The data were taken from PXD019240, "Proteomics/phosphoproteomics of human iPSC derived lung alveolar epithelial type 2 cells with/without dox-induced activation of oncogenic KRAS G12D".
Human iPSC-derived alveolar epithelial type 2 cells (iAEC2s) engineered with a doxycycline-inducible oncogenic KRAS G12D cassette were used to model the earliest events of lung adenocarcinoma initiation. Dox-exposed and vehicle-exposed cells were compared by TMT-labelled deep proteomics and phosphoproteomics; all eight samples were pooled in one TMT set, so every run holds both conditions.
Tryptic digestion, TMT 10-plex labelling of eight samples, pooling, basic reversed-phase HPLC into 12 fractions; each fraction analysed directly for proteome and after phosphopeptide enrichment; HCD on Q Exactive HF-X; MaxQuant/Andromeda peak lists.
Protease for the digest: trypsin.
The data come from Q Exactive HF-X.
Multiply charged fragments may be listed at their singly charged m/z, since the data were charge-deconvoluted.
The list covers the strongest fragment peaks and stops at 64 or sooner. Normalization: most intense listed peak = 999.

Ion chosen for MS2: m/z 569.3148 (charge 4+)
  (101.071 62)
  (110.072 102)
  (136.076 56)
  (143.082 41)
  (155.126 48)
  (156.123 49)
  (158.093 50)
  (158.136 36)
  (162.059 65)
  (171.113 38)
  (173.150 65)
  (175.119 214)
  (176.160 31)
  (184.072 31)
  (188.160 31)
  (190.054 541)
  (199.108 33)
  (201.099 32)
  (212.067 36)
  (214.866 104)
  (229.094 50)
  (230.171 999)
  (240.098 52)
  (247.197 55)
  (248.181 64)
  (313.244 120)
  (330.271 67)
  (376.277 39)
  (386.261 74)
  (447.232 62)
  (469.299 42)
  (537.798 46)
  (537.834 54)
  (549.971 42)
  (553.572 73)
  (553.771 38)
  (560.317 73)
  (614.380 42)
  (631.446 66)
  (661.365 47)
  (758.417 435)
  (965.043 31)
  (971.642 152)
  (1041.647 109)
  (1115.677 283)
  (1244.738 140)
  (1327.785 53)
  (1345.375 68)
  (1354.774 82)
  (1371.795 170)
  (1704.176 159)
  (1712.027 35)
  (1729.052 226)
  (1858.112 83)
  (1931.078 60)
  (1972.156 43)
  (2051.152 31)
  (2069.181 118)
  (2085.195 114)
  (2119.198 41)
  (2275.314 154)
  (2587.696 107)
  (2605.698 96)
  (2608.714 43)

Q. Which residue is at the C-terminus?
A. Arginine, R.

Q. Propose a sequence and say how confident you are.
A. (+42.01)-M(+15.99)NNQK(+229.16)QQK(+229.16)PTLSGQR, probability 99%

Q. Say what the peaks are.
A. 101.071 is Imm-Q | 158.093 is y(1)-NH3 | 162.059 is a(1) | 175.119 is y(1) | 190.054 is b(1) | 230.171 is cleaved tag | 240.098 is b(2)-CH4SO | 447.232 is y(4) | 560.317 is y(5) | 614.380 is internal QK(+229.16)Q | 661.365 is y(6) | 758.417 is y(7) | 971.642 is internal K(+229.16)QQK(+229.16) | 1115.677 is y(8) | 1354.774 is y(10)-NH3 | 1371.795 is y(10) | 1712.027 is y(11)-NH3 | 1729.052 is y(11) | 2085.195 is y(14)

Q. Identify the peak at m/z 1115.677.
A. The ion y(8) gives the peak at m/z 1115.677; it corresponds to the last 8 residues (KPTLSGQR), charge 1+.

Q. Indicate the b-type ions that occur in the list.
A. b1.

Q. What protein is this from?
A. eIF5-mimic protein 2 (BZW1, Q7L1Q6), residues 1 to 15.